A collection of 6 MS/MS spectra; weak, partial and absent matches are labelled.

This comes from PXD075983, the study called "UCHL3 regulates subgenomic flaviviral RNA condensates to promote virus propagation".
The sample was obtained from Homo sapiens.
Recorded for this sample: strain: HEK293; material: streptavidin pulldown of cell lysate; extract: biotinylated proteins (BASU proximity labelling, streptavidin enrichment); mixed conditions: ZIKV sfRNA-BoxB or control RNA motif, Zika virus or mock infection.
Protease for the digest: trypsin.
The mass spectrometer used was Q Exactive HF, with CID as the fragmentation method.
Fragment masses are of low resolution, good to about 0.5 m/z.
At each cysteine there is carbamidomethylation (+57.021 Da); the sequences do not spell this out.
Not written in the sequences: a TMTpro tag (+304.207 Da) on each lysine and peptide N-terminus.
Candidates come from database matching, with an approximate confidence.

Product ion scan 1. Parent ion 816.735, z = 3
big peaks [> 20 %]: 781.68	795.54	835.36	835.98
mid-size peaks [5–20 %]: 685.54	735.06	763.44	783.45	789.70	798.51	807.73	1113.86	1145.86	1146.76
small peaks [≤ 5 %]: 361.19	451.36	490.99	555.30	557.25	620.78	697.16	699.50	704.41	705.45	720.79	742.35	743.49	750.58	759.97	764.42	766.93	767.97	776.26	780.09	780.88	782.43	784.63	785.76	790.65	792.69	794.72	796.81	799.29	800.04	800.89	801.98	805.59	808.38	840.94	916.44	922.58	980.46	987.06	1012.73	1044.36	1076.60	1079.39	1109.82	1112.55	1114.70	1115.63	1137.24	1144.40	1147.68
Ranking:
1. KNEEMEVM[Oxidation]EVEDEGR - 90%
Calculated mass: 2447.1805 Da | Bond coverage: 5 of 14 | Protein: Microfibrillar-associated protein 1 (MFAP1, P55081) | Organism: Homo sapiens
Fragment ions:
y3 361.19
y6 704.41
y9 1079.39
b8 2+ 808.38
b10 2+ 922.58

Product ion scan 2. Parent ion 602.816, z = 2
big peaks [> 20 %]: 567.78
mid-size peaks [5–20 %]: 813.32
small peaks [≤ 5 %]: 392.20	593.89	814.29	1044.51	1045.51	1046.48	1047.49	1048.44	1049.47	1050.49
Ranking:
1. SPGPGSGGER - 60%
2. anything else - 40%
Fragment ions:
y9 813.32
b1 392.20
precursor-H2O 2+ 593.89
y9 M+1 814.29

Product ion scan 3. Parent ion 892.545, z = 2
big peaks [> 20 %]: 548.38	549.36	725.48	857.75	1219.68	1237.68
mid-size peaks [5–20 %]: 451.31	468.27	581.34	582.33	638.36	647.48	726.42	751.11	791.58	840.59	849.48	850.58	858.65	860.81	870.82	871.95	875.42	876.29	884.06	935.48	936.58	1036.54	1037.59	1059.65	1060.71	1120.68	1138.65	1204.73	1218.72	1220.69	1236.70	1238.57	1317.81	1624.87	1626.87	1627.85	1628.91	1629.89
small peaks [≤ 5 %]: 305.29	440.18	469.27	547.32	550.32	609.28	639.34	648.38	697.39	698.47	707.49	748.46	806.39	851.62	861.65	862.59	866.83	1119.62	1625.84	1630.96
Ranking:
1. YLGSPITTVPK - 99%
Calculated mass: 1783.0741 Da | Bond coverage: 9 of 10 | Protein: M-phase inducer phosphatase 3 (CDC25C, P30307) | Organism: Homo sapiens
Fragment ions:
y1 451.31
y2 548.38
y3 647.48
y4 748.46
y5 849.48
y7 1059.65
b1 468.27
b2 581.34
b3 638.36
b4 725.48
b6 935.48
b7 1036.54
b9 1236.70
b4-H2O 707.49
b8-H2O 1119.62
b9-H2O 1218.72
b9-NH3 1219.68
a1 440.18
a4 697.39
b1 M+1 469.27
y2 M+1 549.36
b2 M+1 582.33
y3 M+1 648.38
b9-NH3 M+1 1220.69

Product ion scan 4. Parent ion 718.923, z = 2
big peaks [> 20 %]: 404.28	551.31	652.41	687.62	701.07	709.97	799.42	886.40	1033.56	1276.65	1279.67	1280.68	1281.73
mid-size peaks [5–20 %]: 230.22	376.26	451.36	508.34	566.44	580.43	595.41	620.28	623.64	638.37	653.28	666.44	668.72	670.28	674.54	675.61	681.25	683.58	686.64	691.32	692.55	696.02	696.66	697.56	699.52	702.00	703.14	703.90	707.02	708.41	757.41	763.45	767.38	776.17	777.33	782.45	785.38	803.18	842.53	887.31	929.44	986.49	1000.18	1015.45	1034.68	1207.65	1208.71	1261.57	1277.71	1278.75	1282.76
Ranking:
1. VFSFGSGK - 99%
Calculated mass: 1435.8320 Da | Bond coverage: 7 of 7 | Protein: E3 ISG15--protein ligase HERC5 (HERC5, Q9UII4) | Organism: Homo sapiens
Fragment ions:
y1 451.36
y2 508.34
y3 595.41
y4 652.41
y5 799.42
y6 886.40
y7 1033.56
b1 404.28
b2 551.31
b3 638.37
b4 785.38
b5 842.53
b6 929.44
b7 986.49
y5-NH3 782.45
y7-H2O 1015.45
b3-H2O 620.28
b4-H2O 767.38
a1 376.26
a4 757.41
precursor-H2O 2+ 709.97
y4 M+1 653.28
y6 M+1 887.31
y7 M+1 1034.68

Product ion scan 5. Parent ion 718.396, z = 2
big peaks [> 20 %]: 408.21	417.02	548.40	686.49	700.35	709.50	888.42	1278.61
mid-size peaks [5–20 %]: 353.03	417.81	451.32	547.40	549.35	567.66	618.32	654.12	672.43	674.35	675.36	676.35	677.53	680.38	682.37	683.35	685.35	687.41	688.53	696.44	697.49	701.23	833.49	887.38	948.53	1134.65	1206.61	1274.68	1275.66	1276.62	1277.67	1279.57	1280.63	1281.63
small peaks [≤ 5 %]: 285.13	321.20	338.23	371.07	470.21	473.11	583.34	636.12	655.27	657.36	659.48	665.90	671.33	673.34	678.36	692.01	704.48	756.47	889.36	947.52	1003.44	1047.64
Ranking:
1. EMDAHPK - 85%
2. anything else - 15%
Calculated mass: 1434.7786 Da | Bond coverage: 4 of 6 | Protein: LIM domain-containing protein 1 (LIMD1, Q9UGP4) | Organism: Homo sapiens
Fragment ions:
y1 451.32
y2 548.40
y3 685.35
y4 756.47
b3 680.38
b5 888.42
b2-H2O 547.40
precursor-H2O 2+ 709.50
y2 M+1 549.35
b5 M+1 889.36

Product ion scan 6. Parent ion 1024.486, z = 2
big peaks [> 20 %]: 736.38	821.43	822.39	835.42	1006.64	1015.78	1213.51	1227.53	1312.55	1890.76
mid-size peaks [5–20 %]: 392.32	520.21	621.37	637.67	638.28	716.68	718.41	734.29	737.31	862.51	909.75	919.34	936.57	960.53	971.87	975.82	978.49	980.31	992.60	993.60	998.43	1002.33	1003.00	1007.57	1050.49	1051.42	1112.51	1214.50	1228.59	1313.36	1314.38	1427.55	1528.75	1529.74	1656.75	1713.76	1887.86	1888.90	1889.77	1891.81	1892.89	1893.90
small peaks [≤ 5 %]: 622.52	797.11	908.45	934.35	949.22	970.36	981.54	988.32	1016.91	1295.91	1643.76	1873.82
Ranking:
1. SQTDVYNDSTNLACR - 99%
Calculated mass: 2046.9601 Da | Bond coverage: 12 of 14 | Protein: Spastin (SPAST, Q9UBP0) | Organism: Homo sapiens
Fragment ions:
y6 734.29
y7 821.43
y9 1050.49
y10 1213.51
y11 1312.55
y12 1427.55
y13 1528.75
y14 1656.75
b1 392.32
b2 520.21
b3 621.37
b4 736.38
b5 835.42
b6 998.43
b7 1112.51
b8 1227.53
b11 1529.74
b13 1713.76
b14 1873.82
y8-NH3 919.34
b4-H2O 718.41
a6 970.36
precursor-H2O 2+ 1015.78
b3 M+1 622.52
b4 M+1 737.31
y7 M+1 822.39
y9 M+1 1051.42
y10 M+1 1214.50
b8 M+1 1228.59
y11 M+1 1313.36